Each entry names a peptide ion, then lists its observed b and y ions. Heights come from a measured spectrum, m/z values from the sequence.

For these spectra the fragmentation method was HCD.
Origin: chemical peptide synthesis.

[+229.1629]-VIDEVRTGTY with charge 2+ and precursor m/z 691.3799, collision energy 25
182.081(9.0) = y1
283.129(9.0) = y2
329.239(55.0) = b1
442.323(20.0) = b2
471.285(25.0) = b6++
521.808(9.0) = b7++
557.350(79.0) = b3
600.843(16.0) = b9++
686.392(100.0) = b4
696.367(87.0) = y6
785.461(14.0) = b5
825.410(66.0) = y7
940.437(9.0) = y8
1053.521(35.0) = y9

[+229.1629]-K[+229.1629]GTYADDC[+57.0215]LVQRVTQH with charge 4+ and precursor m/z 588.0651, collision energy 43
156.077(100.0) = y1
294.218(5.0) = b1++
322.728(4.0) = b2++
373.252(18.0) = b3++
385.183(3.0) = y3
454.784(24.0) = b4++
490.302(18.0) = b5++
547.816(51.0) = b6++
587.428(5.0) = b1
605.329(79.0) = b7++
622.670(7.0) = b12+++
640.353(13.0) = y5
644.450(1.0) = b2
655.692(2.0) = b13+++
685.345(25.0) = b8++
689.375(3.0) = b14+++
741.887(9.0) = b9++
745.497(2.0) = b3
768.411(6.0) = y6
791.421(3.0) = b10++
855.450(2.0) = b11++
867.480(7.0) = y7
908.561(2.0) = b4
933.501(2.0) = b12++
980.564(2.0) = y8
1094.625(2.0) = b6
1209.652(2.0) = b7

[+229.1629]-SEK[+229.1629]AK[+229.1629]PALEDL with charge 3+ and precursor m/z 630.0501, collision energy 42
132.102(62.5) = y1
247.129(40.6) = y2
317.202(50.0) = b1
437.774(43.7) = b4++
446.245(62.5) = b2
616.403(100.0) = b5++
657.345(50.0) = y6
664.929(59.3) = b6++
700.447(56.3) = b7++
721.953(12.5) = y9++
756.990(21.9) = b8++
803.503(25.0) = b3
874.540(34.4) = b4
879.024(15.6) = b10++
1014.603(21.9) = y7
1085.640(15.6) = y8

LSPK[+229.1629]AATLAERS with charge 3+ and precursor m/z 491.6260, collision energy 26
201.123(15.0) = b2
262.151(2.0) = y2
328.221(3.0) = b4++
338.685(1.0) = y6++
363.739(5.0) = b5++
391.194(4.0) = y3
399.258(7.0) = b6++
449.782(2.0) = b7++
462.231(22.0) = y4
575.315(24.0) = y5
588.351(11.0) = y9++
636.877(100.0) = y10++
676.362(69.0) = y6
680.393(14.0) = y11++
684.414(3.0) = b11++
747.400(22.0) = y7
818.437(14.0) = y8

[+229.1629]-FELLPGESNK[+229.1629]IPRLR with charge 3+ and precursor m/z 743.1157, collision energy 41
175.119(56.0) = y1
271.182(7.0) = y4++
288.203(12.0) = y2
377.239(34.0) = b1
506.281(100.0) = b2
541.357(16.0) = y4
606.891(15.0) = y8++
619.365(85.0) = b3
654.441(4.0) = y5
671.412(5.0) = y9++
732.449(54.0) = b4
748.449(22.0) = y11++
787.453(11.0) = b10++
804.991(5.0) = y12++
829.502(2.0) = b5
843.995(6.0) = b11++
861.533(7.0) = y13++
886.524(3.0) = b6
926.054(3.0) = y14++
970.572(2.0) = b13++
1015.566(5.0) = b7
1027.114(13.0) = b14++
1495.891(3.0) = y11

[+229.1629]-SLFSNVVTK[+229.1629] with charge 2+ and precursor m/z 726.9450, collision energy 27
317.202(58.0) = b1
376.276(62.0) = y1
430.286(60.0) = b2
477.323(97.0) = y2
576.392(75.0) = y3
577.355(71.0) = b3
664.387(35.0) = b4
675.460(41.0) = y4
778.430(41.0) = b5
789.503(40.0) = y5
876.535(85.0) = y6
877.498(100.0) = b6
976.567(55.0) = b7
1023.604(59.0) = y7
1077.614(34.0) = b8
1136.688(24.0) = y8

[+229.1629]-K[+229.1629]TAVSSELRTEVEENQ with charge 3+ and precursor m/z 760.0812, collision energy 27
147.076(93.4) = y1
261.119(78.7) = y2
294.218(11.5) = b1++
344.742(8.2) = b2++
380.260(41.0) = b3++
390.162(14.8) = y3
429.794(55.8) = b4++
473.310(23.0) = b5++
516.826(8.2) = b6++
519.205(13.1) = y4
581.348(52.5) = b7++
618.273(3.3) = y5
637.890(16.4) = b8++
715.940(18.0) = b9++
766.464(8.2) = b10++
830.985(34.4) = b11++
880.520(50.8) = b12++
945.041(55.8) = b13++
1004.464(4.9) = y8
1009.562(100.0) = b14++
1066.584(88.6) = b15++
1117.548(9.8) = y9
1333.623(4.9) = y11
1420.655(9.8) = y12